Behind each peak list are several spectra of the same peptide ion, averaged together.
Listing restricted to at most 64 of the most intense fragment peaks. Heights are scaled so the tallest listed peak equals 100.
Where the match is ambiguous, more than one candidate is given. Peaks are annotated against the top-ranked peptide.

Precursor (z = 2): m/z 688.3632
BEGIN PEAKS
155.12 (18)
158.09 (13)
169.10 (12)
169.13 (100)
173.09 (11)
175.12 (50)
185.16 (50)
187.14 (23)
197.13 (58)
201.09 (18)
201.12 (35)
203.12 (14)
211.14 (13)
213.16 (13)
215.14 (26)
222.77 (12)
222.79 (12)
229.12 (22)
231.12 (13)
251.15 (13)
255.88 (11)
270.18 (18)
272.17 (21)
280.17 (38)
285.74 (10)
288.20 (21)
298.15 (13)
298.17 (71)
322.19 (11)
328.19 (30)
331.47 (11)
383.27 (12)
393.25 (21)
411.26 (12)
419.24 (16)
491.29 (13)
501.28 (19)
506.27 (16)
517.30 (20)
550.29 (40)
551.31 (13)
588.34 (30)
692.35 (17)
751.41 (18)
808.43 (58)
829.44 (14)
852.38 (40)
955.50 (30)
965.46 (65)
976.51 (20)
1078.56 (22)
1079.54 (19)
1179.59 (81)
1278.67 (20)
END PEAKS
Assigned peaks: y1-NH3 = 158.09; a2 = 169.13; y1 = 175.12; internal TI-CO = 187.14; b2 = 197.13; internal VT = 201.12; internal TI = 215.14; a3 = 270.18; y2 = 272.17; b3-H2O = 280.17; b3 = 298.17; a4 = 383.27; b4-H2O = 393.25; b4 = 411.26; y3 = 419.24; y4 = 506.27; y5 = 692.35; y6 = 852.38; y7 = 965.46; y8 = 1078.56; y9 = 1179.59; y10 = 1278.67
Candidate sequences:
1. PVTILC[Carbamidomethyl]WSFPR [99%]
Formula: C65H98N16O15S | Calculated monoisotopic mass: 1374.7118 Da | Order taken from the database: none

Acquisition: Sample species: Escherichia coli. Method used for fragmentation: HCD.